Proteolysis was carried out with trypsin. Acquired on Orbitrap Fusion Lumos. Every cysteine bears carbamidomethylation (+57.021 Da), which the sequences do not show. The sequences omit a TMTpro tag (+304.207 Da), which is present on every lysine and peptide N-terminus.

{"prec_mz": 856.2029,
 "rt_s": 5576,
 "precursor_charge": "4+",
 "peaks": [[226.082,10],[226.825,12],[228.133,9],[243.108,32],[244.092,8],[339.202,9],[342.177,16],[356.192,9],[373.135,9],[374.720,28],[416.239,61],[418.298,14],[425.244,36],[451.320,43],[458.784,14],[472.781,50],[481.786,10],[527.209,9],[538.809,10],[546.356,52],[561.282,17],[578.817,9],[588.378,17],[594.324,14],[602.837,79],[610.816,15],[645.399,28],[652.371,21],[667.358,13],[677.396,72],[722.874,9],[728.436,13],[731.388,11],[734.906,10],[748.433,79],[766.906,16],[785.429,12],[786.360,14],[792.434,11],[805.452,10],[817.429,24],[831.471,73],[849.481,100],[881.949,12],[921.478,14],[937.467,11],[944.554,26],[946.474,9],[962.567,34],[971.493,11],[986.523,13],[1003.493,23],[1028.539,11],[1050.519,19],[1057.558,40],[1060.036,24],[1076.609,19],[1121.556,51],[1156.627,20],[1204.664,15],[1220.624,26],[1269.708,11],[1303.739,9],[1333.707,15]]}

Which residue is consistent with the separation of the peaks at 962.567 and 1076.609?
A residue mass of 114.043, that of asparagine (N), matches the observed gap of 114.042.

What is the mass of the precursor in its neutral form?
The expression (m/z − 1.00728) × 4 evaluates to 3420.782 Da.

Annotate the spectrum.
y1 451.320, y2 588.378, y3 645.399, y4 792.434, y5 921.478, y6 1050.519, y7 1121.556, y7^2+ 561.282, y8 1220.624, y8^2+ 610.816, y9 1333.707, y9^2+ 667.358, y10^2+ 731.388, y11^2+ 766.906, y12^2+ 817.429, y13^2+ 881.949, y15^2+ 1003.493, y16^2+ 1060.036, b1 418.298, b3 546.356, b4 677.396, b5 748.433, b6 849.481, b7 962.567, b8 1076.609, b9 1204.664, b10 1303.739, y4-CH4SO 728.436, y6-CH4SO 986.523, y7-CH4SO 1057.558, y8-CH4SO 1156.627, y8-CH4SO^2+ 578.817, y9-CH4SO 1269.708, y10-NH3^2+ 722.874, y11-CH4SO^2+ 734.906, y12-CH4SO^2+ 785.429, y14-NH3^2+ 937.467, y15-CH4SO^2+ 971.493, b6-H2O 831.471, b7-H2O 944.554, int IN 228.133, int NQ 243.108, int DQ 244.092, int NQV 342.177, int INQ 356.192, int DQE 373.135

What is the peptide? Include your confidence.
LGAMATINQVIDQETAQLVAEEM[+15.9949]GHK (almost certain)

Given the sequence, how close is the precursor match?
Using the theoretical m/z of 856.2042, one obtains an error of -1.6 ppm.